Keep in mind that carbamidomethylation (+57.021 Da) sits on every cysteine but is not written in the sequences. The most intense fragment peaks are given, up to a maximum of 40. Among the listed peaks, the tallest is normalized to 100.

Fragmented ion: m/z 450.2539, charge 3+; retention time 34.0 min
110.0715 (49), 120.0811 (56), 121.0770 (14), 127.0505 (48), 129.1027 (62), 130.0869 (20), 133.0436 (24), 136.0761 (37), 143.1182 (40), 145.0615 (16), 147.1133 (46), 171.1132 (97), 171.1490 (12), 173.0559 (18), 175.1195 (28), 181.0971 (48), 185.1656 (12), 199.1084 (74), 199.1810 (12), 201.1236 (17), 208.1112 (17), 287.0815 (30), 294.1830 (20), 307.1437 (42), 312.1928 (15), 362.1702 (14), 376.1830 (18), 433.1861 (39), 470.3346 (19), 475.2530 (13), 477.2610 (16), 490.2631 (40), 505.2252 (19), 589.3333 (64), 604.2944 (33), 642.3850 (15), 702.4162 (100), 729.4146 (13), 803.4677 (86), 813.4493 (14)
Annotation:
  120.08 imm(F)
  129.10 y1-H2O
  130.09 y1-NH3
  147.11 y1
  199.11 b2-NH3
  470.33 y4
Interpretation: SKFDVSTNPLLK, 60% / VAVVDSIKQDFK, 10%
Precursor neutral mass: 1347.740 Da

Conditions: The biological material was derived from Arabidopsis thaliana. The protein sample was treated with trypsin for digestion. Note that the data were acquired on Orbitrap Exploris 240 with HCD fragmentation.